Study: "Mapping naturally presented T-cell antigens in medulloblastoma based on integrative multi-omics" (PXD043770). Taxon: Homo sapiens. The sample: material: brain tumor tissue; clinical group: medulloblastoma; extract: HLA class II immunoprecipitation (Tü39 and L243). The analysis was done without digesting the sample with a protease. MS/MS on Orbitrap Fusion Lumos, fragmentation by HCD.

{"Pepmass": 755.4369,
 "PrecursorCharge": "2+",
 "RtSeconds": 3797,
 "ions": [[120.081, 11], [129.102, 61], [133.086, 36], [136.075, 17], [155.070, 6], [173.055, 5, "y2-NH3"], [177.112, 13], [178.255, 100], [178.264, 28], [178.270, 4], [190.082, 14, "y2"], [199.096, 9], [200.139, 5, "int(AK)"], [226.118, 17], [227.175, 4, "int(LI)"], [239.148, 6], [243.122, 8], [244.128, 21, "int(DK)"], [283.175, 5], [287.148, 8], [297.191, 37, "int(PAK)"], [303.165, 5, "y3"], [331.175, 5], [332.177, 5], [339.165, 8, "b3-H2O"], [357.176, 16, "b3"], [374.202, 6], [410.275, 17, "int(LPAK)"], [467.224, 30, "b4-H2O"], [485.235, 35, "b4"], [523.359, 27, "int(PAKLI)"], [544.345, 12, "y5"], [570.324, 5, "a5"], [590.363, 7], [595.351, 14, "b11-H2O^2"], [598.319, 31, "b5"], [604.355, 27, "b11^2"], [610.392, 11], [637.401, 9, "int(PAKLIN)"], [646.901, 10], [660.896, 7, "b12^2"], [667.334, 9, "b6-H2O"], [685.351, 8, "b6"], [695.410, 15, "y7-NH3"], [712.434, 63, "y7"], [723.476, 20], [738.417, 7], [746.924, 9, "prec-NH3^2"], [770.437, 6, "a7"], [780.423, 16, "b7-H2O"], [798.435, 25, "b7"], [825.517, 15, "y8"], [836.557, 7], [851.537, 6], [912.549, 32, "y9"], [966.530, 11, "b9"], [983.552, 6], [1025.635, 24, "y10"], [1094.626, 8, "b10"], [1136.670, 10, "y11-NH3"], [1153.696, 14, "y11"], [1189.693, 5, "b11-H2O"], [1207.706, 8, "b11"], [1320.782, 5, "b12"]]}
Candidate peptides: {"(ac)-ADKQISLPAKLING": 0.99}
Modified residues: acetylation on the N-terminus; Theoretical neutral mass: 1508.8562 Da; Matched intensity: 59%; Source protein: Mitochondrial glutamate carrier 1 (SLC25A22, Q9H936); Protein positions: 2-15; Precursor neutral mass: 1508.859 Da; Residues whose order the peaks leave open: A1-K3, P8-A9, N13-G14